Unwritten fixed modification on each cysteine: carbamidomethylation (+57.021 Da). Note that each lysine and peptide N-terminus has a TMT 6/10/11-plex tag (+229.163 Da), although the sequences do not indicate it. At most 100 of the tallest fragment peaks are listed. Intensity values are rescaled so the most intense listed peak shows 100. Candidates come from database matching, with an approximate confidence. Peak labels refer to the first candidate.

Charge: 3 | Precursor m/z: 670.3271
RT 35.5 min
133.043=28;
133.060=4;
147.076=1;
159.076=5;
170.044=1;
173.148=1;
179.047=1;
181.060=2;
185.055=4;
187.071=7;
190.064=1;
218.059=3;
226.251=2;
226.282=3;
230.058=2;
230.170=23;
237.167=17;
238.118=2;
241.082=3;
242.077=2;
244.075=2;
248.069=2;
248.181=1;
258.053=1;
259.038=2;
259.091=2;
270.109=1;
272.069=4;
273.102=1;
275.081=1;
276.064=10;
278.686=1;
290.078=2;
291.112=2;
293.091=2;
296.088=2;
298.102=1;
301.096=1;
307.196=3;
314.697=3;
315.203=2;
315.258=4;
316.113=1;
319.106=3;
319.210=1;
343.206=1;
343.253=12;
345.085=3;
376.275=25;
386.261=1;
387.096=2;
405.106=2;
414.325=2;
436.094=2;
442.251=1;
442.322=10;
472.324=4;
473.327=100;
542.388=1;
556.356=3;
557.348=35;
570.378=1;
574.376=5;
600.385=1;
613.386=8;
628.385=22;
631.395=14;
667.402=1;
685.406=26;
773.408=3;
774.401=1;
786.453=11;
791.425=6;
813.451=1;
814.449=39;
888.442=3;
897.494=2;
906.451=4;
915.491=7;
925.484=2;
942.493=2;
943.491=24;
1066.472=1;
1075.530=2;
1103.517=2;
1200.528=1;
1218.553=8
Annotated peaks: 376.275 [y1] | 473.327 [y2] | 237.167 [y2²⁺] | 574.376 [y3] | 631.395 [y4] | 791.425 [y5] | 906.451 [y6] | 343.253 [b1] | 442.322 [b2] | 557.348 [b3] | 628.385 [b4] | 685.406 [b5] | 814.449 [b6] | 943.491 [b7] | 1103.517 [b8] | 1218.553 [b9] | 278.686 [y3-H2O²⁺] | 613.386 [y4-H2O] | 307.196 [y4-H2O²⁺] | 773.408 [y5-H2O] | 774.401 [y5-NH3] | 888.442 [y6-H2O] | 667.402 [b5-H2O] | 925.484 [b7-H2O] | 1200.528 [b9-H2O] | 315.258 [a1] | 414.325 [a2] | 786.453 [a6] | 915.491 [a7] | 1075.530 [a8] | 159.076 [internal GT] | 187.071 [internal DA] | 190.064 [internal CG-CO] | 218.059 [internal CG] | 241.082 [internal EE-H2O] | 248.069 [internal CD-CO] | 259.091 [internal EE] | 272.069 [internal EC-H2O] | 276.064 [internal CD] | 290.078 [internal EC] | 298.102 [internal GEE-H2O] | 301.096 [internal CGT-H2O] | 316.113 [internal GEE] | 319.106 [internal CGT] | 387.096 [internal ECD-H2O] | 405.106 [internal ECD] | 436.094 [internal CDC] | 133.043 [imm(C(cam))] | 230.170 [intact tag]
Peptide matches: {"LVDAGEECDCGTPK": 0.99}
Mods: only the fixed ones; Chemical formula: C77[13C]8H139N19[15N]2O30S2; Theoretical neutral mass: 2007.9647 Da; Cleavages seen: 13 of 13; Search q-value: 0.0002; Source protein: Disintegrin and metalloproteinase domain-containing protein 9 (ADAM9, Q13443); Neutral mass: 2007.959 Da; Residues the ladder does not order: none

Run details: Organism(s): Homo sapiens. The digest was prepared with trypsin. Note that the data were acquired on Orbitrap Fusion with HCD fragmentation.